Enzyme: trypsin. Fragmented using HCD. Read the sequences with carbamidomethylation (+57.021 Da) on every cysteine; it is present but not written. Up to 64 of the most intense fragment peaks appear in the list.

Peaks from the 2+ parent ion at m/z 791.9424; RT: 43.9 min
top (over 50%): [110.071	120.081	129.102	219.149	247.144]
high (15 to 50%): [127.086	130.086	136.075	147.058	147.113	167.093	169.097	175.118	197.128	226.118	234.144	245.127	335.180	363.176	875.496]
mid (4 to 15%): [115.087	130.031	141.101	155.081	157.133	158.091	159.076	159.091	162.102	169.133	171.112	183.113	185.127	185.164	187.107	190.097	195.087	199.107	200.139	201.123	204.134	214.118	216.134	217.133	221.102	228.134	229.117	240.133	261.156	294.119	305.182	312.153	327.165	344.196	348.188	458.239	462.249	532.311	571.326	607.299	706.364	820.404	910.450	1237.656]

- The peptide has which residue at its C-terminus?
  Lysine, written K.

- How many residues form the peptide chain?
  15 residues in total.

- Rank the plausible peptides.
  - FVVPAGHPFVNIASK: 0.99

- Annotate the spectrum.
  imm H: 110.071
imm F: 120.081
y1-H2O: 129.102
y1-NH3: 130.086
y1: 147.113
y2-H2O: 216.134
a2: 219.149
internal-PAG: 226.118
y2: 234.144
b2: 247.144
y3: 305.182
internal-PFV: 344.196
internal-PAGH: 363.176
internal-PFVN: 458.239
y5: 532.311
b6: 571.326
internal-PAGHPF: 607.299
y8: 875.496
y12: 1237.656